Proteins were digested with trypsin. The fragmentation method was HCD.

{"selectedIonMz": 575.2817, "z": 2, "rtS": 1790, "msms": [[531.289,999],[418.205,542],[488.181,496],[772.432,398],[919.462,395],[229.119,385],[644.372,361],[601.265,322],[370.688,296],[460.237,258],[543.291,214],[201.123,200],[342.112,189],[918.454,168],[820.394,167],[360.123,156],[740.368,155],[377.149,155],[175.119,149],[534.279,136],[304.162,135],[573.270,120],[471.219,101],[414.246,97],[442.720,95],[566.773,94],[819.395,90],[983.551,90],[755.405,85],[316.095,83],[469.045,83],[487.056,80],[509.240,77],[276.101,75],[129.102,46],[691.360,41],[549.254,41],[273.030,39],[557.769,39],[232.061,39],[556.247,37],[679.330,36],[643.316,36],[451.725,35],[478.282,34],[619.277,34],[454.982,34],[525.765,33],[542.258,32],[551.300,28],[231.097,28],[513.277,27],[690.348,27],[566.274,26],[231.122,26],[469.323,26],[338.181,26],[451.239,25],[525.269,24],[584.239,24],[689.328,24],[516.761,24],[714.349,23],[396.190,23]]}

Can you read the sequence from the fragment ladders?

For precursor m/z 575.2817 and charge 2+: neutral mass 1148.549 Da.

y ladder (C-terminus first), start = water + proton (19.018):
y1 175.119: +156.101 = R
y2 304.162: +129.043 = E
y3 418.205: +114.043 = N
y4 531.289: +113.084 = L/I
y5 644.372: +113.083 = L/I
y6 772.432: +128.060 = Q
y7 919.462: +147.030 = M(+15.99)
Last y -> MH+ (whole peptide): 230.09 = a gap consistent with E + T, or M + V

Take a proton (1.007) as the start and read the b series from the N-terminus:
b2 231.097: +230.090 = a gap consistent with E + T, or M + V
b? 619.277: +388.180 = a gap, left open

Sequence with mass gaps: (230.090 Da)M[Oxidation]QLLNER. I and L are not distinguished.

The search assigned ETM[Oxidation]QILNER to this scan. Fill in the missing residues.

230.090: ET, 230.090 by calculation
The whole peptide comes to 1148.550 Da, against 1148.549 measured.

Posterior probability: 99%
Explained peaks:
y1	175.119
y2	304.162
y3	418.205
y4	531.289
y5	644.372
y6	772.432
y7	919.462
y7++	460.237
b2	231.097
b5	619.277
y4-H2O	513.277
y6-NH3	755.405
y7-NH3++	451.725
b3-H2O	360.123
b4-H2O	488.181
b5-H2O	601.265
b6-H2O	714.349
p-H2O++	566.274
p-NH3++	566.773
int. M[Oxidation]Q	276.101
int. TM[Oxidation]Q	377.149